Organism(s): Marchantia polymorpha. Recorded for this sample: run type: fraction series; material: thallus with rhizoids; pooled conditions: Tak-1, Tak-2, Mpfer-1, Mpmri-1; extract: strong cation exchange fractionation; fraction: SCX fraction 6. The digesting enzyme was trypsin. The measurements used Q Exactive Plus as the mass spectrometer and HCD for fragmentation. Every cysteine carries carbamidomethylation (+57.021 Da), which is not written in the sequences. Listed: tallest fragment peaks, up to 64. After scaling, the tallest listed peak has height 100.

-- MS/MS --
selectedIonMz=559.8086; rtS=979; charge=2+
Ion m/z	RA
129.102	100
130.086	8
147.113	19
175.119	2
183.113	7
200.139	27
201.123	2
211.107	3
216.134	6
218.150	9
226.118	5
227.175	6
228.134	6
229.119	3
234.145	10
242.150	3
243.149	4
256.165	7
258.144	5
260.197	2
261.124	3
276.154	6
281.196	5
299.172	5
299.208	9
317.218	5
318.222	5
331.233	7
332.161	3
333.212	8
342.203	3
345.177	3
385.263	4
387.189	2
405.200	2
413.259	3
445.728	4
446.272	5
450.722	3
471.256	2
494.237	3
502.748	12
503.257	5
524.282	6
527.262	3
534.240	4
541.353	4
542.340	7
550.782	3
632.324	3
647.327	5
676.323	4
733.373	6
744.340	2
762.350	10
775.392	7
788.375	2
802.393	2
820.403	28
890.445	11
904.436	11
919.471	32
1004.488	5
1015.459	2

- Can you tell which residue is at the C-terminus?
  K, lysine.

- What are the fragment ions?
  129.102 y1-H2O; 130.086 y1-NH3; 147.113 y1; 183.113 b2-NH3; 200.139 b2; 201.123 y2-NH3; 218.150 y2; 281.196 b3-H2O; 299.208 b3; 331.233 y3; 524.282 y10++; 632.324 y6; 733.373 y7; 788.375 b8; 802.393 y8-H2O; 820.403 y8; 919.471 y9

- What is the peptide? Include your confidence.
  AKVSTEGDLAK
P(correct): 99%
Another precursor seems to contribute: SKEVDDGITR, 2+, precursor 560.29. Ions: 175.119 y1; 216.134 b2; 345.177 b3; 446.272 y4; 676.323 y6; 775.392 y7; 904.436 y8